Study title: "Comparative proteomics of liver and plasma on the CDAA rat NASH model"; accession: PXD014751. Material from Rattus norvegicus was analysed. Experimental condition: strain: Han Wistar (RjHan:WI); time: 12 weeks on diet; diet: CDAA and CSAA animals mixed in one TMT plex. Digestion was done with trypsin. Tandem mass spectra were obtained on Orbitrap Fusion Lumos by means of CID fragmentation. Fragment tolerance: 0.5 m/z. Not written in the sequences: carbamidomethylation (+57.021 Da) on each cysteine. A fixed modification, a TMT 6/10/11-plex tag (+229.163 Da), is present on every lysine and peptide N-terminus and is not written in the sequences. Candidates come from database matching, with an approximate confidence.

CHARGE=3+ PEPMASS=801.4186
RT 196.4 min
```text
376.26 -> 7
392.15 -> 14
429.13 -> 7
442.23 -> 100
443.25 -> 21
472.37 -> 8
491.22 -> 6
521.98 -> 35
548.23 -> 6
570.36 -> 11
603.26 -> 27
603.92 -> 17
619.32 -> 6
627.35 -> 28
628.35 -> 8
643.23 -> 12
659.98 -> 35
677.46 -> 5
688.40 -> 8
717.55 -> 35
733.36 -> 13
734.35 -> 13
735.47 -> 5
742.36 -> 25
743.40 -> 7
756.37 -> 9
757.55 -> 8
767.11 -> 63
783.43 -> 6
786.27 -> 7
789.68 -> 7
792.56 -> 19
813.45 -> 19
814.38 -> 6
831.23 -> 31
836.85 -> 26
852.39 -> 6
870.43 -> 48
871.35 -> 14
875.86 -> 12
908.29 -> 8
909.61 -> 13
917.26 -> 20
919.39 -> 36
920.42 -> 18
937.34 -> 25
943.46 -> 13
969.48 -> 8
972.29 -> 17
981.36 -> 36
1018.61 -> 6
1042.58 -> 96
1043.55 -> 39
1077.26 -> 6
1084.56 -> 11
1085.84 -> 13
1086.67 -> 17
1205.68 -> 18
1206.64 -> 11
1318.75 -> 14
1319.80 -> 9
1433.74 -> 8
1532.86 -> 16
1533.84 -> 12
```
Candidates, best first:
* SSSQNPLVYLDVGADGQPLGR (prob. 99%)
Monoisotopic mass: 2401.2440 Da; Backbone bonds with an ion: 14 of 20; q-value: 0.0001; Precursor neutral mass: 2401.234 Da; Order taken from the database: S1-S3, P6-L7, P18-R21
Peak assignments: 376.26 (a2), 442.23 (y4), 443.25 (y4 isotope), 472.37 (b7++), 491.22 (b3), 521.98 (b8++), 570.36 (y5), 619.32 (b4), 627.35 (y6), 628.35 (y6 isotope), 659.98 (b10++), 717.55 (b11++), 733.36 (b5), 742.36 (y7), 743.40 (y7 isotope), 767.11 (b12++), 813.45 (y8), 814.38 (y8 isotope), 831.23 (b14++), 852.39 (y9-H2O), 870.43 (y9), 871.35 (y9 isotope), 917.26 (b16++), 943.46 (b7), 969.48 (y10), 981.36 (b17++), 1042.58 (b8), 1077.26 (b19-H2O++), 1084.56 (y11), 1205.68 (b9), 1206.64 (b9 isotope), 1318.75 (b10), 1319.80 (b10 isotope), 1433.74 (b11), 1532.86 (b12), 1533.84 (b12 isotope)